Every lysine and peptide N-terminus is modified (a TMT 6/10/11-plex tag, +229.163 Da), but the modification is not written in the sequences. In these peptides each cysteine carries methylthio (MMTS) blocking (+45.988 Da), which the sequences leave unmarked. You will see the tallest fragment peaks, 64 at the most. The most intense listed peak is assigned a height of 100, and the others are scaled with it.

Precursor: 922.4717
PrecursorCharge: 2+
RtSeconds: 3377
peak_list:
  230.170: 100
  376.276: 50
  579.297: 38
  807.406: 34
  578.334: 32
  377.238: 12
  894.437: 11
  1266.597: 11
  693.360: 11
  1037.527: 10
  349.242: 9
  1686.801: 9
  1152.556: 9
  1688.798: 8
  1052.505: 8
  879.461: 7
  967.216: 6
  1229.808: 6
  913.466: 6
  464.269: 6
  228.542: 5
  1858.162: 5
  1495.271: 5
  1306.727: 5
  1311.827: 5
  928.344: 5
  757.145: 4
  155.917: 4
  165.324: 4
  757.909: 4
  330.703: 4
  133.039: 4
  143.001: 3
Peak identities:
230.170	whole tag
349.242	a1
376.276	y1
377.238	b1
464.269	b2
578.334	y3
579.297	b3
693.360	y4
807.406	b5
879.461	y6
894.437	b6
913.466	precursor-H2O(2+)
1037.527	y8
1052.505	b8
1152.556	y9
1266.597	b10
Peptide candidates:
1. FSDLDSASVDSDK	confident, 99%
Monoisotopic mass: 1842.9253 Da; Precursor error: +1.9 ppm; Backbone bonds with an ion: 11 of 12; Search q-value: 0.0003; Protein match: Emerin (EMD, B7NZQ0); Position in protein: 62-74; Taxon: Oryctolagus cuniculus; Residues the ladder does not order: S11-D12

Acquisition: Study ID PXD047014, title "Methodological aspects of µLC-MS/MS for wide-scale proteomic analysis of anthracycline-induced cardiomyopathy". Sample organism: Oryctolagus cuniculus. Experimental condition: strain: New Zealand White; material: left ventricular myocardium; tmt channels: daunorubicin-treated and saline control, 3 animals each. Protease: trypsin. Instrument and fragmentation method: Q Exactive, HCD.